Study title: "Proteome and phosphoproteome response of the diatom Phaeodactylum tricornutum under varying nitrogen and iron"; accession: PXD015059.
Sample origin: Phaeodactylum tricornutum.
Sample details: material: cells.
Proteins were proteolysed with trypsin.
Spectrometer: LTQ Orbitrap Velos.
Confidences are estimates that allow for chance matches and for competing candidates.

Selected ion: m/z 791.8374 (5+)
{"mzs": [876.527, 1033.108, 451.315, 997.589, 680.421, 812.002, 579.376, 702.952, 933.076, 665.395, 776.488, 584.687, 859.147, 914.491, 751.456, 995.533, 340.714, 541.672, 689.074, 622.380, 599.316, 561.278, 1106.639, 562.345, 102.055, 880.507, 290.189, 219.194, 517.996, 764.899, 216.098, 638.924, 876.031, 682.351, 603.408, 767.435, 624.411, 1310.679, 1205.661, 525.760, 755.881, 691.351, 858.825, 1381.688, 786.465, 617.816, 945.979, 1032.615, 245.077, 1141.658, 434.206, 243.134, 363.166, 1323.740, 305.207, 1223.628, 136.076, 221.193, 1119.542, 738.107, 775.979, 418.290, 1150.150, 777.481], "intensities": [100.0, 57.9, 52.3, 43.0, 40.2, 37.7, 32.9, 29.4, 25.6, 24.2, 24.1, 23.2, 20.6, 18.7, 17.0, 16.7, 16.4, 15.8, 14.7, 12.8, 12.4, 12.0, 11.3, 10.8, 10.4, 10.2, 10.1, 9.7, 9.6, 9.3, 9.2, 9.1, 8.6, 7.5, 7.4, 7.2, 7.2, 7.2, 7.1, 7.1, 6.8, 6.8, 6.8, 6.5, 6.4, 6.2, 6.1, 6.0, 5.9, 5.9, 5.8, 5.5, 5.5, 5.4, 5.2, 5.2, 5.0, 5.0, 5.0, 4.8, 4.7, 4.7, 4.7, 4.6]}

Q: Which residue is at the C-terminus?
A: K (lysine).

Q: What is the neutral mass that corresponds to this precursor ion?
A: The m/z less the proton mass (1.00728), all multiplied by 5, is 3954.151 Da.

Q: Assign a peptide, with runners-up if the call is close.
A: [iTRAQ8plex]-LK[iTRAQ8plex]LELAQFAELEAFSQFASDLDEATQK[iTRAQ8plex] 0.99

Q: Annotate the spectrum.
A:
- immonium E, 102.06
- SQ internal, 216.10
- LE internal, 243.13
- DE internal, 245.08
- y2++, 290.19
- y3++, 340.71
- FSQ internal, 363.17
- b1, 418.29
- y1, 451.32
- y2-NH3, 562.35
- y2, 579.38
- b5++, 603.41
- b6++, 638.92
- y3, 680.42
- y10-H2O++, 682.35
- y10++, 691.35
- b7++, 702.95
- y4, 751.46
- y11-H2O++, 755.88
- y11++, 764.90
- b8++, 776.49
- b9++, 812.00
- b10++, 876.53
- y5, 880.51
- b11++, 933.08
- y14++, 945.98
- y6, 995.53
- b12++, 997.59
- b13++, 1033.11
- b14++, 1106.64
- b15-NH3++, 1141.66
- b15++, 1150.15
- b16-NH3++, 1205.66
- y8, 1223.63
- y9, 1310.68
- y10, 1381.69

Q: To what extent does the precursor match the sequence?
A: Theory gives m/z 791.8352; the error is then +2.8 ppm.